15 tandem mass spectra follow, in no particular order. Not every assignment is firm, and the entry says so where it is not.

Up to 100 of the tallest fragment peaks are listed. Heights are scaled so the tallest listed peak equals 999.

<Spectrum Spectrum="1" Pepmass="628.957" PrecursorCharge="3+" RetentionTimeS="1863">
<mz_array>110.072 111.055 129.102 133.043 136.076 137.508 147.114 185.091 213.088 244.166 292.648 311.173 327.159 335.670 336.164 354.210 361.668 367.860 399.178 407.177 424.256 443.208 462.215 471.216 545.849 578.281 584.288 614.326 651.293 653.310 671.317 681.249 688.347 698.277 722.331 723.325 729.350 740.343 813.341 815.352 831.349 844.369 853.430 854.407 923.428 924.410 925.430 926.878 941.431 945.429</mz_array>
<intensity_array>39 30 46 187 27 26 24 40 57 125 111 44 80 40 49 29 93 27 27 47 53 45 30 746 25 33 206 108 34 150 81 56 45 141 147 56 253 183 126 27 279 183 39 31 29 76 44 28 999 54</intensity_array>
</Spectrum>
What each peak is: 147.114 = y1 +K, 244.166 = y2 +P, 614.326 = y5 +NQQ, 729.350 = y6 +N(deam), 844.369 = y7 +D, 941.431 = y8 +P, 471.216 = y8++, 651.293 = y11++ +SC(cam)I, 584.288 = b6, 671.317 = b7 +S, 831.349 = b8 +C(cam), 129.102 = y1-H2O, 923.428 = y8-H2O, 924.410 = y8-NH3, 462.215 = y8-H2O++, 854.407 = y16-NH3++, 653.310 = b7-H2O, 813.341 = b8-H2O, 133.043 = a1, 185.091 = int(PD-CO), 213.088 = int(PD), 311.173 = int(PGGV), 424.256 = int(PGGVL), 698.277 = int(PDN(deam)NQQ)
Best hit: C(cam)PGGVLSC(cam)IPDN(deam)NQQPK
ID confidence: 95%
Modified residues: carbamidomethylation on C1, carbamidomethylation on C8 and deamidation on N12
Matched intensity: 74%
Protein: A-kinase anchor protein 17A (AKAP17A, Q02040)
Observed mass: 1883.849 Da
Order not shown by the fragments: C1-L6, N13-Q15

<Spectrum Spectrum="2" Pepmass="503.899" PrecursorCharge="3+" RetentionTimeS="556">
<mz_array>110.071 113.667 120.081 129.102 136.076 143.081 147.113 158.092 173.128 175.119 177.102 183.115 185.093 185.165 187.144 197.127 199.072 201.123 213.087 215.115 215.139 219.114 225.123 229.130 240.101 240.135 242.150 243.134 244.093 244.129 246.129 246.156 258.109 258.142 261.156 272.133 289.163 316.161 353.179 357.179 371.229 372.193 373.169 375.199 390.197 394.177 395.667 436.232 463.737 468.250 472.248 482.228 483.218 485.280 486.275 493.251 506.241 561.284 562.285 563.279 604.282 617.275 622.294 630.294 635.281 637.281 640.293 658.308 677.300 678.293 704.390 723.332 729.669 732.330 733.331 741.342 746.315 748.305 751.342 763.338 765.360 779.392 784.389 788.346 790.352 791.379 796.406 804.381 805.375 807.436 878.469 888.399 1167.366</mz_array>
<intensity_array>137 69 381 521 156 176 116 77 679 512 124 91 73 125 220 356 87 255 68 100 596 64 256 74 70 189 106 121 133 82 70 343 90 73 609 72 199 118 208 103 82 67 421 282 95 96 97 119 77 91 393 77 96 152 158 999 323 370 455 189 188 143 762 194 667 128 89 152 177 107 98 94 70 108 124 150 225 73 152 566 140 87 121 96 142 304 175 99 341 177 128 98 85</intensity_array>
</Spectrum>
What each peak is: 175.119 = y1 +R, 289.163 = y2 +N, 436.232 = y3 +F, 493.251 = y4 +G, 622.294 = y5 +E, 751.342 = y6 +E, 258.142 = b2 +EK, 371.229 = b3 +L, 658.308 = b6 +N(deam)GD, 888.399 = b8 +TE, 158.092 = y1-NH3, 272.133 = y2-NH3, 604.282 = y5-H2O, 733.331 = y6-H2O, 240.135 = b2-H2O, 468.250 = b4-H2O, 640.293 = b6-H2O, 741.342 = b7-H2O, 120.081 = imm. F
Best hit: EKLN(deam)GDTEEGFNR
ID confidence: 90%
Modified residues: deamidation on N4
Matched intensity: 24%
Protein: ATP-dependent RNA helicase DDX50 (DDX50, Q9BQ39)
Observed mass: 1508.675 Da
Order not shown by the fragments: E1-K2, N4-D6

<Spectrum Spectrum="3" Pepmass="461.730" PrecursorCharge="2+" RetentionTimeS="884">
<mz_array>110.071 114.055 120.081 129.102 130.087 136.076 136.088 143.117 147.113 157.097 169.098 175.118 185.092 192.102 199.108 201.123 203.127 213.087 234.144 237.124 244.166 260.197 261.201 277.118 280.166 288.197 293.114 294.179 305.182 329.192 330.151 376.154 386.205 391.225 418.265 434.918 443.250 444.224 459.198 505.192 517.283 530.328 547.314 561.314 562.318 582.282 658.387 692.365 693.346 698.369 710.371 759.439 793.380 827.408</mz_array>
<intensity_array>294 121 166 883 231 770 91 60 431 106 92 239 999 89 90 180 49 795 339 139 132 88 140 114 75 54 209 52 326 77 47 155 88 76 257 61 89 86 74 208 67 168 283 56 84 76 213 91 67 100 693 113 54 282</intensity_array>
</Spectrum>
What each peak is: 147.113 = y1 +K, 234.144 = y2 +S, 305.182 = y3 +A, 418.265 = y4 +I, 710.371 = y6 +YE, 213.087 = b2 +(+26)-AD, 376.154 = b3 +Y, 505.192 = b4 +E, 129.102 = y1-H2O, 130.087 = y1-NH3, 201.123 = y4-NH3++, 692.365 = y6-H2O, 693.346 = y6-NH3, 185.092 = a2, 293.114 = int(YE), 136.076 = imm. Y
Best hit: (+26)-ADYEIASK
ID confidence: 90%
Modified residues: an acetaldehyde adduct on the N-terminus
Matched intensity: 61%
Observed mass: 921.445 Da
Order not shown by the fragments: A1-D2

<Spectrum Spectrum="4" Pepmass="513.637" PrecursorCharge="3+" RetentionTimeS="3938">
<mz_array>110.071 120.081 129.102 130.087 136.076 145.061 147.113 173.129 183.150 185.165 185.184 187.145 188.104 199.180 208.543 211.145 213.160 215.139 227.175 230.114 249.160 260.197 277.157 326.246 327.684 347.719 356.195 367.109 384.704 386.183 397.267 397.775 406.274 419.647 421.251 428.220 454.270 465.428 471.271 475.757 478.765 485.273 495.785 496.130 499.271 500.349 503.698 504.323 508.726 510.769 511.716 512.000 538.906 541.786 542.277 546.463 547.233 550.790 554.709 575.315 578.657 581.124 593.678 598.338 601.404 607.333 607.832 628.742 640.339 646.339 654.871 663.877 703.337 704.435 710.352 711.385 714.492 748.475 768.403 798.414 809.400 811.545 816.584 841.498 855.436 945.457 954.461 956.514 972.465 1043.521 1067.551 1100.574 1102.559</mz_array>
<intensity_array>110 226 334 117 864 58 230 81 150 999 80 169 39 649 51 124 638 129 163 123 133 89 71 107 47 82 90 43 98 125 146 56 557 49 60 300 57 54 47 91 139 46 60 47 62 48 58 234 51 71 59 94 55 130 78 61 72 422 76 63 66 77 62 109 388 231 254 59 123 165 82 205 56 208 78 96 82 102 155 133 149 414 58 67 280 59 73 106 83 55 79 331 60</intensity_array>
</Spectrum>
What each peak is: 147.113 = y1 +K, 260.197 = y2 +L, 504.323 = y4 +PF, 704.435 = y6 +SL, 841.498 = y7 +H, 421.251 = y7++, 956.514 = y8 +N(deam), 478.765 = y8++, 1100.574 = y10 +GS, 550.790 = y10++, 607.333 = y11++ +I, 663.877 = y12++ +L, 213.160 = b2 +LV, 326.246 = b3 +L, 129.102 = y1-H2O, 130.087 = y1-NH3, 541.786 = y10-H2O++, 542.277 = y10-NH3++, 654.871 = y12-H2O++, 185.165 = a2, 110.071 = imm. H, 120.081 = imm. F, 607.832 = y11++ iso1
Best hit: LVLIGSN(deam)HSLPFLK
ID confidence: 99%
Modified residues: deamidation on N7
Matched intensity: 38%
Protein: Protein transport protein Sec16A (SEC16A, O15027)
Observed mass: 1537.889 Da
Order not shown by the fragments: L1-V2, G5-S6, S9-L10, P11-F12

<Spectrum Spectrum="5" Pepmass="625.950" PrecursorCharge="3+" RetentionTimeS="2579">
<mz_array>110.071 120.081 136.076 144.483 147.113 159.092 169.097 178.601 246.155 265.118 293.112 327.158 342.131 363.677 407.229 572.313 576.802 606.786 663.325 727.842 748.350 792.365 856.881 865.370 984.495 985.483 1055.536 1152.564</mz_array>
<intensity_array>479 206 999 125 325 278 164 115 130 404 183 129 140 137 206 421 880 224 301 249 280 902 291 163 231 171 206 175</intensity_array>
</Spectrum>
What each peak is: 246.155 = y2 +AR, 572.313 = y5 +PQT, 606.786 = y10++, 663.325 = y11++ +L, 727.842 = y12++ +E, 792.365 = y13++ +E, 856.881 = y14++ +E, 293.112 = b2 +YE, 265.118 = a2, 120.081 = imm. F, 136.076 = imm. Y
Best hit: YEEELEINDFPQTAR with a sodium ion in place of a proton (+21.982 Da) (unlocalised)
ID confidence: 90%
Protein: Probable ATP-dependent RNA helicase DDX46 (DDX46, Q7L014)
Observed mass: 1874.828 Da

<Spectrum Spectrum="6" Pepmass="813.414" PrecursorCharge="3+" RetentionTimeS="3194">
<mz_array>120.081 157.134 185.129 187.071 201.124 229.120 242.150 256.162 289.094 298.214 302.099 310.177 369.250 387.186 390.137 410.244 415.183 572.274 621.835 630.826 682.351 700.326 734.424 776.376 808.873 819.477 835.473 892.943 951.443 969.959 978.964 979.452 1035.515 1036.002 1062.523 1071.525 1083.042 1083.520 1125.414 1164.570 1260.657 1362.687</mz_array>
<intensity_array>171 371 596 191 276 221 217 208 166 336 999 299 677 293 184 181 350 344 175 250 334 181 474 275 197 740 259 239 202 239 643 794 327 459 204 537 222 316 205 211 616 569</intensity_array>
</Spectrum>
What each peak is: 310.177 = y2 +YK, 1164.570 = y11, 1362.687 = y13 +PT, 892.943 = y17++, 978.964 = y19++ +GD, 1035.515 = y20++ +L, 185.129 = b2 +LA, 298.214 = b3 +I, 369.250 = b4 +A, 969.959 = y19-H2O++, 1062.523 = y21-NH3++, 157.134 = a2, 242.150 = int(ALG)
Best hit: LAIALGDAVN(deam)HPTPMAAAANEVYK
ID confidence: 85%
Competing matches: something else (15%)
Modified residues: deamidation on N10
Matched intensity: 33%
Protein: Cytokine-like nuclear factor N-PAC (GLYR1, Q49A26)
Observed mass: 2437.220 Da
Order not shown by the fragments: L1-A2, G6-D7, A8-H11, P12-T13, P14-V22, Y23-K24

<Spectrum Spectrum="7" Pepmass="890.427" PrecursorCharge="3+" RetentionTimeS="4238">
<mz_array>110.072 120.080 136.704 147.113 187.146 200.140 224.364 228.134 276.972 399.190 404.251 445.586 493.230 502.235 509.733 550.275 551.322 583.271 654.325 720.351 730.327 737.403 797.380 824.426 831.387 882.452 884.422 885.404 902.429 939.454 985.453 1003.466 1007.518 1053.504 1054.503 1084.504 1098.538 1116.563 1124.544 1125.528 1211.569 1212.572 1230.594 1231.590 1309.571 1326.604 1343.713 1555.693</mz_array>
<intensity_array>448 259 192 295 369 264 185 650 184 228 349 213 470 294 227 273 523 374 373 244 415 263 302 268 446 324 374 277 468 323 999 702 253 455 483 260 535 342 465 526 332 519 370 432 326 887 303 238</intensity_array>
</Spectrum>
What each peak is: 147.113 = y1 +K, 404.251 = y4 +GSL, 551.322 = y5 +F, 737.403 = y6 +W, 824.426 = y7 +S, 939.454 = y8 +D, 1053.504 = y9 +N, 1124.544 = y10 +A, 1211.569 = y11 +S, 1326.604 = y12 +N(deam), 720.351 = y13++ +L, 884.422 = y16++ +TIN, 583.271 = b5, 730.327 = b6 +F, 831.387 = b7 +T, 902.429 = b8 +A, 1003.466 = b9 +T, 502.235 = b9++, 1116.563 = b10 +I, 1230.594 = b11 +N, 1309.571 = y12-NH3, 985.453 = b9-H2O, 493.230 = b9-H2O++, 1098.538 = b10-H2O, 1212.572 = b11-H2O, 200.140 = int(IN-CO), 228.134 = int(IN), 110.072 = imm. H, 120.080 = imm. F, 1054.503 = y9 iso1, 1231.590 = b11 iso1
Best hit: TC(cam)AHLFTATINLN(deam)SANDSWFGSLK
ID confidence: 50%
Competing matches: TC(cam)AHLFTATINLNSAN(deam)DSWFGSLK (45%)
The doubt is over which residue is modified.
Protein: Tight junction protein 2 (TJP2, Q9UDY2)
Observed mass: 2668.259 Da

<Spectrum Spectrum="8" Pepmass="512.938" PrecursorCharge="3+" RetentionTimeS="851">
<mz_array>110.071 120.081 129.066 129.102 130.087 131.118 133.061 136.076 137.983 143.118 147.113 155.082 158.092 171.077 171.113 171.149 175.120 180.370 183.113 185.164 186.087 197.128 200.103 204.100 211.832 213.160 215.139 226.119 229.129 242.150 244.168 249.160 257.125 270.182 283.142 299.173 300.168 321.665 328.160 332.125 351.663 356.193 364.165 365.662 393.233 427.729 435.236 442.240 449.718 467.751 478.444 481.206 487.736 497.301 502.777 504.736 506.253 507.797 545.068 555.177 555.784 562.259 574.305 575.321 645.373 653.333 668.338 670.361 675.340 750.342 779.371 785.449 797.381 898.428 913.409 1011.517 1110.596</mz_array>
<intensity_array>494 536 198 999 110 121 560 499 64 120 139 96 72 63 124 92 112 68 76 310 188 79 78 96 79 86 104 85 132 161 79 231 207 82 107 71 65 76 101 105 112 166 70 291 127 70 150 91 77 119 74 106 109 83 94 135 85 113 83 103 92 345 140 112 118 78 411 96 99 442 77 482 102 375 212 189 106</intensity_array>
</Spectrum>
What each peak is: 147.113 = y1 +K, 442.240 = y3 +H(cam)T, 668.338 = y5 +PE, 797.381 = y6 +E, 898.428 = y7 +T, 449.718 = y7++, 1011.517 = y8 +I, 506.253 = y8++, 129.066 = b2 +AG, 186.087 = b3 +G, 257.125 = b4 +A, 328.160 = b5 +A, 129.102 = y1-H2O, 130.087 = y1-NH3, 779.371 = y6-H2O, 158.092 = a3, 229.129 = a4, 300.168 = a5, 200.103 = int(GAA), 242.150 = int(AAV), 270.182 = int(AVV), 299.173 = int(GAAV), 110.071 = imm. H
Best hit: AGGAAVVITEPEH(cam)TK
ID confidence: 70%
Competing matches: something else (30%)
Observed mass: 1535.792 Da

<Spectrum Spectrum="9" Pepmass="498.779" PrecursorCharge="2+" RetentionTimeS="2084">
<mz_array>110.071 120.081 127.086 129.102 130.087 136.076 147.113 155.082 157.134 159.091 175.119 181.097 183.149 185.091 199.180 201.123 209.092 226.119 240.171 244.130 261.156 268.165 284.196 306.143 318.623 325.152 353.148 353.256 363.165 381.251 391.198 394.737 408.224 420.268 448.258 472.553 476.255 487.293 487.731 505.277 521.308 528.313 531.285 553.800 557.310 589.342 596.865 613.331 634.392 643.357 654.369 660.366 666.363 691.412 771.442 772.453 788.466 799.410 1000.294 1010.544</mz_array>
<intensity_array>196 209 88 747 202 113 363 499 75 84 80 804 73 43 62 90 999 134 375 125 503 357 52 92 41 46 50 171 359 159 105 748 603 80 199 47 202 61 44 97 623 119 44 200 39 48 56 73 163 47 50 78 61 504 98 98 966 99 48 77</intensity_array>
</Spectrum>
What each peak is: 147.113 = y1 +K, 261.156 = y2 +N, 408.224 = y3 +F, 521.308 = y4 +I, 634.392 = y5 +L, 691.412 = y6 +G, 788.466 = y7 +P, 394.737 = y7++, 209.092 = b2 +(pyro)-EP, 306.143 = b3 +P, 363.165 = b4 +G, 476.255 = b5 +L, 129.102 = y1-H2O, 130.087 = y1-NH3, 244.130 = y2-NH3, 391.198 = y3-NH3, 771.442 = y7-NH3, 181.097 = a2, 448.258 = a5, 127.086 = int(PG-CO), 155.082 = int(PG), 268.165 = int(PGL), 284.196 = int(GLI), 381.251 = int(PGLI), 120.081 = imm. F
Best hit: (pyro)-EPPGLIFNK
ID confidence: 75%
Competing matches: something else (25%)
Observed mass: 995.543 Da

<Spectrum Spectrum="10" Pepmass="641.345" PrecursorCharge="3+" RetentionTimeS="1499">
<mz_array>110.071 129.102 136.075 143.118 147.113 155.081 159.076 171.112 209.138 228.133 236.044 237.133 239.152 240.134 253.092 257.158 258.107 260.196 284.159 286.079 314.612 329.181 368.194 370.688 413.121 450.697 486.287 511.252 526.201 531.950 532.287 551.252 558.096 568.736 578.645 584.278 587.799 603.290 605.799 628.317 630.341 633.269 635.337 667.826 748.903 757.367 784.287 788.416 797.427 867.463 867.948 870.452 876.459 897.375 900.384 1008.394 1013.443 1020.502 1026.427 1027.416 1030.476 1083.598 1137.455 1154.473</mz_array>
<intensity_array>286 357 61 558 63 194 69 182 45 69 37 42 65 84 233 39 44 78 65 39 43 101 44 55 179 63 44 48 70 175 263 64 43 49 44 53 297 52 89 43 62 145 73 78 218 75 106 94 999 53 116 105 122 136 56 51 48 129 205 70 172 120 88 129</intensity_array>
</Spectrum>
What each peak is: 147.113 = y1 +K, 260.196 = y2 +I, 486.287 = y4 +PE, 630.341 = y6 +GS, 1083.598 = y10, 748.903 = y14++, 797.427 = y15++ +P, 876.459 = y17++ +GT, 171.112 = b2 +GI, 228.133 = b3 +G, 329.181 = b4 +T, 129.102 = y1-H2O, 788.416 = y15-H2O++, 867.463 = y17-H2O++, 867.948 = y17-NH3++, 143.118 = a2, 635.337 = prec-H2O+++, 511.252 = int(PPNTT)
Best hit: GIGTPPNTTPIKN(deam)GSPEIK
ID confidence: 95%
Modified residues: deamidation on N13
Matched intensity: 43%
Protein: Histone-lysine N-methyltransferase NSD2 (NSD2, O96028)
Observed mass: 1921.013 Da
Order not shown by the fragments: G1-I2, P6-T9, P10-N13, G14-S15, P16-E17

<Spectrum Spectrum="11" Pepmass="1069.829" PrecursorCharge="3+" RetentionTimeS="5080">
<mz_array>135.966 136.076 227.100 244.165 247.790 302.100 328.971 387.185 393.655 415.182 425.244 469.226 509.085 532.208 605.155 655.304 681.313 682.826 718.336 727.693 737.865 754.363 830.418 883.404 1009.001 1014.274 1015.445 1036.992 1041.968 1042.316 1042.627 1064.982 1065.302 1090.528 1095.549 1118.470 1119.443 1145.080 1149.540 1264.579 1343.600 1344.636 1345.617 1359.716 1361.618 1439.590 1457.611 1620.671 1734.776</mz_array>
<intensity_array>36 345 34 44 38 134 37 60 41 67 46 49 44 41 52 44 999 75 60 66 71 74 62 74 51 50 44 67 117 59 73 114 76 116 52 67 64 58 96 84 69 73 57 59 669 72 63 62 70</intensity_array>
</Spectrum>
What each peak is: 244.165 = y2 +PK, 830.418 = y7, 1149.540 = y10 +GFD, 1264.579 = y11 +N(deam), 1361.618 = y12 +P, 681.313 = y12++, 737.865 = y13++ +I, 302.100 = b3 +EGD, 415.182 = b4 +I, 754.363 = b7 +PEI, 883.404 = b8 +E, 1457.611 = b12, 1620.671 = b13 +Y, 1343.600 = y12-H2O, 1439.590 = b12-H2O, 387.185 = a4, 227.100 = int(PE), 469.226 = int(PEIE), 655.304 = int(PEIEW), 136.076 = imm. Y
Best hit: EGDIPEIEWWDSYIIPN(deam)GFDLTEENPK
ID confidence: 90%
Modified residues: deamidation on N17
Matched intensity: 64%
Protein: U4/U6 small nuclear ribonucleoprotein Prp3 (PRPF3, O43395)
Observed mass: 3206.465 Da
Order not shown by the fragments: E1-D3, P5-I7, W9-S12, G18-D20, L21-N25, P26-K27

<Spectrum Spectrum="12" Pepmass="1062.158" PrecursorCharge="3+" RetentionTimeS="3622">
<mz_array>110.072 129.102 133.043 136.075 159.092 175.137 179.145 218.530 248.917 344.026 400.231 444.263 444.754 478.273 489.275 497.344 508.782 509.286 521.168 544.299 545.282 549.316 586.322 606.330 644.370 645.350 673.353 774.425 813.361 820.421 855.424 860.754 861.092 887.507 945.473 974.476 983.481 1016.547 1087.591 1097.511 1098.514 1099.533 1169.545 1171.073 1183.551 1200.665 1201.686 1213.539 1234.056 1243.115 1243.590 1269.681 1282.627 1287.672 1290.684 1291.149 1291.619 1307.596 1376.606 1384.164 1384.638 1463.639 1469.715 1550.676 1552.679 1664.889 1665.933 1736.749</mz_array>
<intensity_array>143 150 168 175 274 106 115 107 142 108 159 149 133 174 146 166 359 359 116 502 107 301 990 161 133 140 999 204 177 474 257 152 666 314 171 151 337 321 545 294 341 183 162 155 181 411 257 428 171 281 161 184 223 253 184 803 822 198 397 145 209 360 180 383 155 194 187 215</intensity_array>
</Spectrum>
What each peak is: 489.275 = y4, 586.322 = y5 +P, 673.353 = y6 +S, 820.421 = y7 +F, 983.481 = y8 +Y, 1098.514 = y9 +D, 1213.539 = y10 +D, 1376.606 = y11 +Y, 1463.639 = y12 +S, 1550.676 = y13 +S, 1736.749 = y15 +GE, 478.273 = b4, 549.316 = b5 +A, 606.330 = b6 +G, 774.425 = b8 +PA, 887.507 = b9 +L, 444.263 = b9++, 1016.547 = b10 +E, 508.782 = b10++, 1087.591 = b11 +A, 544.299 = b11++, 1200.665 = b12 +L, 129.102 = y1-H2O, 1269.681 = b13-H2O, 110.072 = imm. H, 133.043 = imm. C(cam), 136.075 = imm. Y, 509.286 = b10++ iso1
Best hit: LQHVAGPALEALSC(cam)GESSYDDYFSPDNLK with an M+1 precursor
ID confidence: 99%
Modified residues: carbamidomethylation on C14
Matched intensity: 52%
Protein: Microcephalin (MCPH1, Q8NEM0)
Observed mass: 3183.452 Da (M+1 peak)
Order not shown by the fragments: L1-V4, P7-A8, S13-C14, G15-E16, D26-K29

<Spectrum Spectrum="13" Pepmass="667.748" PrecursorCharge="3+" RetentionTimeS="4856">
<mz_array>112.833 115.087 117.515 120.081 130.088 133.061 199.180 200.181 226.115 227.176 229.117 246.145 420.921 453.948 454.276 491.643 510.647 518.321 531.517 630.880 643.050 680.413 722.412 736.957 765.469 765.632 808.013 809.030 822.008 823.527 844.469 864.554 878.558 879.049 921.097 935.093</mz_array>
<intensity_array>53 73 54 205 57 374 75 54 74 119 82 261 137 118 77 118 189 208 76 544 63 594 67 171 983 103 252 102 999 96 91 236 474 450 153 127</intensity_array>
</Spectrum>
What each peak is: 133.061 = y1 +N, 246.145 = y2 +L, 518.321 = b9++, 630.880 = b11++ +PQ, 680.413 = b12++ +V, 736.957 = b13++ +L, 765.469 = b14++ +G, 822.008 = b15++ +L, 878.558 = b16++ +I, 935.093 = b17++ +L, 229.117 = y2-NH3, 199.180 = int(LI-CO), 227.176 = int(LI), 454.276 = int(RPLS)
Best hit: RRPLSQLALPQVLGLILN
ID confidence: 90%
Modified residues: none
Matched intensity: 64%
Protein: Josephin-2 (JOSD2, Q8TAC2)
Observed mass: 2000.222 Da
Order not shown by the fragments: R1-L9, P10-Q11

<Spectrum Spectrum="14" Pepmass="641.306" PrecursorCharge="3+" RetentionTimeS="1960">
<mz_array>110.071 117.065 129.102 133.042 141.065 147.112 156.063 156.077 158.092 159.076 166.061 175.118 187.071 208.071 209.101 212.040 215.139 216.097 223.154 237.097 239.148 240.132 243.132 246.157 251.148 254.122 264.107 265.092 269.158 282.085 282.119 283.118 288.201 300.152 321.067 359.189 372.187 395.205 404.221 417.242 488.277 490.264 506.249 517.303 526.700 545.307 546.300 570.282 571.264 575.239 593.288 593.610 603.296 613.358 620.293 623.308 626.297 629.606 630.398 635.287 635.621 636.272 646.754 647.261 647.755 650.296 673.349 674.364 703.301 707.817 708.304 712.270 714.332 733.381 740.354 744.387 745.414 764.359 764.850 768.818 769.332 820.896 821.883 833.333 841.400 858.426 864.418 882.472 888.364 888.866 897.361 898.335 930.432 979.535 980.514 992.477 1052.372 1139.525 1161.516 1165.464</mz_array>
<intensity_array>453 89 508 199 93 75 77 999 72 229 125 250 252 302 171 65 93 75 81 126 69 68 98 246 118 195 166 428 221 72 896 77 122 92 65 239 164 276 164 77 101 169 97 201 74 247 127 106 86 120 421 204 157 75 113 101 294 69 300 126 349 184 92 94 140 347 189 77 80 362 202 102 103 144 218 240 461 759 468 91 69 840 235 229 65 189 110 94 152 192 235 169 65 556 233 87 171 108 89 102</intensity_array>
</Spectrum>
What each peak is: 175.118 = y1 +R, 404.221 = y4 +AGT, 517.303 = y5 +L, 630.398 = y6 +I, 745.414 = y7 +D, 882.472 = y8 +H, 979.535 = y9 +P, 490.264 = y9++, 570.282 = y10++ +C(cam), 650.296 = y11++ +C(cam), 707.817 = y12++ +D, 764.359 = y13++ +L, 820.896 = y14++ +L, 282.119 = b2 +SH(cam), 395.205 = b3 +L, 623.308 = b5 +LD, 646.754 = b10++, 703.301 = b11++ +I, 158.092 = y1-NH3, 613.358 = y6-NH3, 264.107 = b2-H2O, 254.122 = a2, 635.621 = prec-NH3+++, 110.071 = imm. H, 133.042 = imm. C(cam), 647.261 = b10++ iso1
Best hit: SH(cam)LLDC(cam)C(cam)PHDILAGTR
ID confidence: 40%
Competing matches: (cam)-SHLLDC(cam)C(cam)PHDILAGTR (35%); something else (25%)
The doubt is over which residue is modified.
Observed mass: 1920.896 Da

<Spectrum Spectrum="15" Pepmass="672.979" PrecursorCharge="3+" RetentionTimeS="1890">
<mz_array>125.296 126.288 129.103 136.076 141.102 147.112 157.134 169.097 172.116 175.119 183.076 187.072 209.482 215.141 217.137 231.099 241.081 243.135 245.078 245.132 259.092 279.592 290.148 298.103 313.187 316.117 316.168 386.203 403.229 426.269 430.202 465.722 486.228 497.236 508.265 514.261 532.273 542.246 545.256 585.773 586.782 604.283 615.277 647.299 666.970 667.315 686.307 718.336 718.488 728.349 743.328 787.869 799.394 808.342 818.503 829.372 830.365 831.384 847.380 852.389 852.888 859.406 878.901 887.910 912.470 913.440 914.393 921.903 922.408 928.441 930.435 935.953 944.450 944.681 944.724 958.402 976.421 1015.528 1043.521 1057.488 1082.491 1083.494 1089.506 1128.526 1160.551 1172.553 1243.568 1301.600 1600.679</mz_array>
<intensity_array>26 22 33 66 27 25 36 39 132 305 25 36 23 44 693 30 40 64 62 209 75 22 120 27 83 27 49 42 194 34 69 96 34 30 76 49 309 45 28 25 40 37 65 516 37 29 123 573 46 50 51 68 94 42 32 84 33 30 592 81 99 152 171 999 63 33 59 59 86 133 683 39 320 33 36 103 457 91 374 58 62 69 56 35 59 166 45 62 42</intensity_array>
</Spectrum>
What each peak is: none
Best hit: none found
Observed mass: 2015.915 Da

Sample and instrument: Organism: Homo sapiens. Experimental condition: material: cell lysate affinity pull-down. Protease for the digest: trypsin. Peptides were fragmented with HCD and the spectra were recorded on Q Exactive Plus.